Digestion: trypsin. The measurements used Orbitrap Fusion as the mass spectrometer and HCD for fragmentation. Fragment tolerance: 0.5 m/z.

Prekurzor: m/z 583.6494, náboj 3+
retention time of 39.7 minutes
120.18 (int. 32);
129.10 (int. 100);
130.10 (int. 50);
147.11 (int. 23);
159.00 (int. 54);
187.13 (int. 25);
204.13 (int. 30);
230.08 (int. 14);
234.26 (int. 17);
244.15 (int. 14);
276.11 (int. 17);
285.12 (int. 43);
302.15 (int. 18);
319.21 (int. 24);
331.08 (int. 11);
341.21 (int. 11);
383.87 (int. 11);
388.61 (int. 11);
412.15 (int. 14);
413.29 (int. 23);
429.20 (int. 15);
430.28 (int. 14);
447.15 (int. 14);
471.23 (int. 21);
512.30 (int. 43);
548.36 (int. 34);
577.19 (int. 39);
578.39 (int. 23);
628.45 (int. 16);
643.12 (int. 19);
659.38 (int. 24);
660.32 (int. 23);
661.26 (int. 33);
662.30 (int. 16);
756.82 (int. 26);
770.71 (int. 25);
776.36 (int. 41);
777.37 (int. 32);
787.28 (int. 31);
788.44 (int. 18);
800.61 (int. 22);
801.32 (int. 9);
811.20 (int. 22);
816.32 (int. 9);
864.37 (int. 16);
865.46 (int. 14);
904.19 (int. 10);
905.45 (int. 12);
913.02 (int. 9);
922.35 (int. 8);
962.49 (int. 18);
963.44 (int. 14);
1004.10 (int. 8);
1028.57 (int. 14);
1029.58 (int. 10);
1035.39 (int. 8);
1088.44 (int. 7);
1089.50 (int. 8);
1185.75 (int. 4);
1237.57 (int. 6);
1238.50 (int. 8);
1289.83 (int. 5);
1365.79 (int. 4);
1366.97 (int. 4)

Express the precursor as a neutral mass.
It is 1747.926 Da, since (m/z − 1.00728) × 3 gives that value.

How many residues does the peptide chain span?
Residues: 15.

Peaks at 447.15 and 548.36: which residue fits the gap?
It works out to 101.21, which fits threonine (T) (residue mass 101.05).

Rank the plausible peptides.
KVNAVFQWDITKDGK
Confidence: 0.99

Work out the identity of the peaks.
120.18 immonium F | 129.10 y1-H2O | 147.11 y1 | 159.00 immonium W | 187.13 y2-NH3 | 204.13 y2 | 302.15 y3-NH3 | 319.21 y3 | 388.61 y7 2+ | 413.29 b4 | 429.20 y4-H2O | 447.15 y4 | 512.30 b5 | 548.36 y5 | 659.38 b6 | 661.26 y6 | 662.30 y6 13C | 776.36 y7 | 811.20 y14 2+ | 962.49 y8 | 1088.44 b9 | 1237.57 y10